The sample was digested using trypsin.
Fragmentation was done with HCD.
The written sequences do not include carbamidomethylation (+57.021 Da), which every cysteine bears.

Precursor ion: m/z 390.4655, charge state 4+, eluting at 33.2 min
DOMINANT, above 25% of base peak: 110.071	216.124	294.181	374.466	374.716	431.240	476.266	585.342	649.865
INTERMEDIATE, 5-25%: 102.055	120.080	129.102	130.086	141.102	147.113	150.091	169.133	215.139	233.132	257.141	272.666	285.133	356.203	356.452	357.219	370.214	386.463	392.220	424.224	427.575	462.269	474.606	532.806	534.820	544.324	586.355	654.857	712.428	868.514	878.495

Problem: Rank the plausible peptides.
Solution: M[+15.9949]LETVRTPALHFK
P(correct): 0.99
Could also be: n/a

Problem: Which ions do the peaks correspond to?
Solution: imm. E 102.055, imm. H 110.071, imm. F 120.080, y(1)-H2O 129.102, y(1)-NH3 130.086, y(1) 147.113, y(3)^2 216.124, a(2) 233.132, y(4)^2 272.666, y(2) 294.181, p-CH4SO^4 374.466, p-CH4SO^4 isotope 374.716, b(7)^2 424.224, y(3) 431.240, y(9)^2 534.820, y(4) 544.324, y(10)^2 585.342, y(11)^2 649.865

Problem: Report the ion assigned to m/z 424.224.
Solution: mz=424.224; ion=b(7)^2; description=the first 7 residues (MLETVRT), charge 2+

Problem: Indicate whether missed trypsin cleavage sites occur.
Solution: Yes, 1; the enzyme did not cut after R6.